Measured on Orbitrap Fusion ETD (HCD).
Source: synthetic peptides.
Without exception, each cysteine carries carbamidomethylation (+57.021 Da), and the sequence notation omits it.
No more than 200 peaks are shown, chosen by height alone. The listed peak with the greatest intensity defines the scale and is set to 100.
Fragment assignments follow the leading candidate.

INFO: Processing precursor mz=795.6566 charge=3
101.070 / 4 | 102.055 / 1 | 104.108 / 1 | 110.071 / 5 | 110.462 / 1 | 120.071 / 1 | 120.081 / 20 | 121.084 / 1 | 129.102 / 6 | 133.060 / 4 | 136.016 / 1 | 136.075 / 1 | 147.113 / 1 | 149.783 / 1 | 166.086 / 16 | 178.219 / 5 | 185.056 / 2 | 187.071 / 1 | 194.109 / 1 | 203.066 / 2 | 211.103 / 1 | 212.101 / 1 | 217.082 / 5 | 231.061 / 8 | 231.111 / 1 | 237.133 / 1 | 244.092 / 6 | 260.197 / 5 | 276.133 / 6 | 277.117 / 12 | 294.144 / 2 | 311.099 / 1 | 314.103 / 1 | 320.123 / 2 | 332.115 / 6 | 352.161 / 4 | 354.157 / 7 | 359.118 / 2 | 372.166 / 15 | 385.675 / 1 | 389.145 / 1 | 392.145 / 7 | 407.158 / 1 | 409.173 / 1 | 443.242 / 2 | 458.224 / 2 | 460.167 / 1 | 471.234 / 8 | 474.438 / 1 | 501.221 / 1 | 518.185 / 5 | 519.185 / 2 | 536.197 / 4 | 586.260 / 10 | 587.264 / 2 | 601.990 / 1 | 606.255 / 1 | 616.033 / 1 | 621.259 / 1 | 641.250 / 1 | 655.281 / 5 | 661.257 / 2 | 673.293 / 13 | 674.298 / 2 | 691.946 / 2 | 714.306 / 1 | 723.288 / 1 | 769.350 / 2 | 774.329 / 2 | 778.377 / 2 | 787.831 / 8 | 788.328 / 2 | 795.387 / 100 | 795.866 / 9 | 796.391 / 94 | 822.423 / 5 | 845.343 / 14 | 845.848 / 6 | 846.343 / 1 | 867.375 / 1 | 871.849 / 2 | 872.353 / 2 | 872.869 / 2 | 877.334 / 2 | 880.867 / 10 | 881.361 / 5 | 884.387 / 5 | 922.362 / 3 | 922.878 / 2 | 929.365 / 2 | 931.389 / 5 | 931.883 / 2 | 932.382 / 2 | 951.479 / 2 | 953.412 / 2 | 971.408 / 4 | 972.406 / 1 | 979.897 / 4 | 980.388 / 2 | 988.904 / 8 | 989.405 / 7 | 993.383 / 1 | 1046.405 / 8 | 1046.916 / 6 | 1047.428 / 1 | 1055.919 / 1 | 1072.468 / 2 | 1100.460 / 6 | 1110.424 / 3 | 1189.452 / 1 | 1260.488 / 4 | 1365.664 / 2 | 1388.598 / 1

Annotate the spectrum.
166.086 [y1], 294.144 [y2], 409.173 [y3], 372.166 [b3], 471.234 [b4], 586.260 [b5], 673.293 [b6], 385.675 [b7^2], 884.387 [b8], 971.408 [b9], 1100.460 [b10], 1260.488 [b11], 1388.598 [b12], 787.831 [b14^2], 845.343 [b15^2], 880.867 [b16^2], 931.389 [b17^2], 988.904 [b18^2], 1046.405 [b19^2], 1110.424 [b20^2], 276.133 [y2-18], 277.117 [y2-17], 392.145 [y3-17], 354.157 [b3-18], 655.281 [b6-18], 867.375 [b8-17], 953.412 [b9-18], 714.306 [b13-18^2], 871.849 [b16-18^2], 872.353 [b16-17^2], 922.878 [b17-17^2], 979.897 [b18-18^2], 443.242 [a4], 1072.468 [a10], 185.056 [int. DS-18], 187.071 [int. GE], 203.066 [int. DS], 212.101 [int. PN], 217.082 [int. SE], 231.061 [int. DD], 237.133 [int. HV], 244.092 [int. DQ], 352.161 [int. HVD], 359.118 [int. DDQ], 460.167 [int. TDDQ], 101.070 [Imm-Q], 102.055 [Imm-E], 110.071 [Imm-H], 120.081 [Imm-F], 121.084 [Imm-F+i], 587.264 [b5+i], 674.298 [b6+i], 788.328 [b14^2+i], 845.848 [b15^2+i], 846.343 [b15^2+2i], 872.869 [b16-17^2+i], 881.361 [b16^2+i], 931.883 [b17^2+i], 932.382 [b17^2+2i], 972.406 [b9+i], 980.388 [b18-18^2+i], 989.405 [b18^2+i], 1046.916 [b19^2+i], 1047.428 [b19^2+2i]

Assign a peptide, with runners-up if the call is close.
FSHVDSPNSECKGEDATDDQF, probability 99%

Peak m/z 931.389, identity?
The signal at m/z 931.389 is annotated b17^2: the first 17 residues (FSHVDSPNSECKGEDAT), charge 2+.

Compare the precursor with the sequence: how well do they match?
The calculated m/z is 795.6572, so the error is -0.8 ppm.

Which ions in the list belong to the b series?
b3, b4, b5, b6, b7, b8, b9, b10, b11, b12, b14, b15, b16, b17, b18, b19 and b20.